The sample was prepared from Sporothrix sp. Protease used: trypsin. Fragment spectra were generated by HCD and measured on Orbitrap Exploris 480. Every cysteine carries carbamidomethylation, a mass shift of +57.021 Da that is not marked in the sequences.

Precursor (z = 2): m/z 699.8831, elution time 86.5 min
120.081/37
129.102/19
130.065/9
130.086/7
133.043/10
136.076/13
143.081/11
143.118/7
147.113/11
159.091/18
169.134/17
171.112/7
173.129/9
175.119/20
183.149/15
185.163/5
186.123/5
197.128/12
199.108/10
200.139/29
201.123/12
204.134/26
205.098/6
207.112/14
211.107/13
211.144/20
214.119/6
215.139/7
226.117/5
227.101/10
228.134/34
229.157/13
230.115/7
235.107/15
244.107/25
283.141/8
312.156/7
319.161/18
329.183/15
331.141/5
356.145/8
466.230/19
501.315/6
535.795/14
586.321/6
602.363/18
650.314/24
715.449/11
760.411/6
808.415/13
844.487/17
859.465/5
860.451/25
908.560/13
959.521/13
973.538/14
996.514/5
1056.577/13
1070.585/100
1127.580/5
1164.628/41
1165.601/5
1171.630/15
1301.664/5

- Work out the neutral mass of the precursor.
  First m/z − 1.00728, then × 2: 1397.752 Da.

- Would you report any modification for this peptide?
  No, there is none to report.

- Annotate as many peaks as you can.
  175.12: y1
501.32: y5
602.36: y6
715.45: y7
844.49: y8
973.54: y9
1070.59: y10
535.80: y10++
1171.63: y11
586.32: y11++
228.13: b2
329.18: b3
211.11: b2-NH3
312.16: b3-NH3
200.14: a2
356.15: internal PEE

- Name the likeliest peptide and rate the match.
  NLTPEEITAALAR 0.99

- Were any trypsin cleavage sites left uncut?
  No missed cleavages.